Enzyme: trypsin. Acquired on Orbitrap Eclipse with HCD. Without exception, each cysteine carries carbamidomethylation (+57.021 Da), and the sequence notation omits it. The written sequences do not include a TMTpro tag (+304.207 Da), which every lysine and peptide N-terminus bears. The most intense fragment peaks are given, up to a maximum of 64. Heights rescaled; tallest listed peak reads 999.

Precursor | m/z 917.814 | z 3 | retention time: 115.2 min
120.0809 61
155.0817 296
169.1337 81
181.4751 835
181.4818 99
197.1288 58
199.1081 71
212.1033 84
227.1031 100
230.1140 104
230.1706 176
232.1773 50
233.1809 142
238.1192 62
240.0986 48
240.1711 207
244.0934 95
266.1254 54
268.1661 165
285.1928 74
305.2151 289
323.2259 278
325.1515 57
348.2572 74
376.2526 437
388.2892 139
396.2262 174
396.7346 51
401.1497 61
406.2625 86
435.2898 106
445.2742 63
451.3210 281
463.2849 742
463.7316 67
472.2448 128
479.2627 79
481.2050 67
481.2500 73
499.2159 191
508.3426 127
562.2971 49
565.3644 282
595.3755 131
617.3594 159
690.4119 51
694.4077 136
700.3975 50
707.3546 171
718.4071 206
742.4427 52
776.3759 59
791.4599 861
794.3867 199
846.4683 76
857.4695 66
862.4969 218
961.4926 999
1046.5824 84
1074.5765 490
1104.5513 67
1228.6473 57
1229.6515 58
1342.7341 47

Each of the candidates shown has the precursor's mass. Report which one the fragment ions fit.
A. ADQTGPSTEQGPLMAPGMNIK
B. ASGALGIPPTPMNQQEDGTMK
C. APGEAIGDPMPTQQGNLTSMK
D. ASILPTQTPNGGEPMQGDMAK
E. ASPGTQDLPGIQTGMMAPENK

E = ASPGTQDLPGIQTGMMAPENK. b and y ions matched to peaks: 3 for A, 3 for B, 2 for C, 3 for D and 13 for E.

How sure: firm
What each peak is: b7 = 961.4926; y4 = 791.4599; b2 = 463.2849; b8 = 1074.5765; b1 = 376.2526; internal PG = 155.0817; cleaved tag = 305.2151; y2 = 565.3644; y1 = 451.3210; y5 = 862.4969; b5 = 718.4071; internal PGTQD = 499.2159; internal PGIQ = 396.2262; internal LPG = 268.1661; b4 = 617.3594; y3 = 694.4077; a2 = 435.2898; internal TQ = 230.1140; internal PE = 227.1031; internal QD = 244.0934; internal TQ-H2O = 212.1033; a8 = 1046.5824; b6 = 846.4683; a1 = 348.2572; internal PE-CO = 199.1081; b2-H2O = 445.2742; b10 isotope = 1229.6515; b10 = 1228.6473; a5 = 690.4119; b5-H2O = 700.3975